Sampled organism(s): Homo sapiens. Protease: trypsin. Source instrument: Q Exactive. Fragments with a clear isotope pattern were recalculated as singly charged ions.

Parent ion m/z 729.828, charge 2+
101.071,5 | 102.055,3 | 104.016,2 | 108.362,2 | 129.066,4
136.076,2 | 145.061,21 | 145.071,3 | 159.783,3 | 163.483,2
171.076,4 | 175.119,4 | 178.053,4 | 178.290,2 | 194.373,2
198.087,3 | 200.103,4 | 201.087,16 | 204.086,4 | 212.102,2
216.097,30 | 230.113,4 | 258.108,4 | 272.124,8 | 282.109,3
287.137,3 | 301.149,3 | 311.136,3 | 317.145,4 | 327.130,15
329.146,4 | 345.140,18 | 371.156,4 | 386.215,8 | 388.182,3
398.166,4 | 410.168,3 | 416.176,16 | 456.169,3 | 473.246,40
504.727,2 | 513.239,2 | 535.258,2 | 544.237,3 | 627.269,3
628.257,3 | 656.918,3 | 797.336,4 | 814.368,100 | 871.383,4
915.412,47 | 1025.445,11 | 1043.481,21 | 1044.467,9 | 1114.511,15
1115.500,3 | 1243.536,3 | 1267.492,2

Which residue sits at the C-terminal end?
The residue is arginine (R).

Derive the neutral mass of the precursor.
1457.641 Da, which is the difference m/z − 1.00728 multiplied by 2.

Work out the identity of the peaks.
175.12 is y1 +R; 386.22 is y3 +PN; 473.25 is y4 +S; 814.37 is y7 +PED; 915.41 is y8 +T; 1043.48 is y9 +Q; 1114.51 is y10 +A; 145.06 is b2 +SG; 216.10 is b3 +A; 345.14 is b4 +E; 416.18 is b5 +A; 544.24 is b6 +Q; 871.38 is b9 +TPE; 797.34 is y7-NH3; 513.24 is y9-H2O++; 198.09 is b3-H2O; 327.13 is b4-H2O; 398.17 is b5-H2O; 627.27 is b7-H2O; 628.26 is b7-NH3; 1267.49 is b13-NH3; 317.15 is a4; 388.18 is a5; 129.07 is internal GA; 200.10 is internal AQ; 201.09 is internal AE; 212.10 is internal PN; 230.11 is internal QT; 258.11 is internal GAE; 272.12 is internal AEA; 301.15 is internal AQT; 311.14 is internal EAQ-H2O; 329.15 is internal EAQ; 101.07 is immonium Q; 102.06 is immonium E

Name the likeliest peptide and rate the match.
SGAEAQTPEDSPNR [99%]

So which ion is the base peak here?
m/z 814.368, ion y7, the last 7 residues (PEDSPNR), charge 1+.

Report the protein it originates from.
Trans-Golgi network integral membrane protein 2 (TGOLN2, O43493), residues 140 to 153.

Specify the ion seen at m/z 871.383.
For m/z 871.383, the assignment is b9: the first 9 residues (SGAEAQTPE), charge 1+.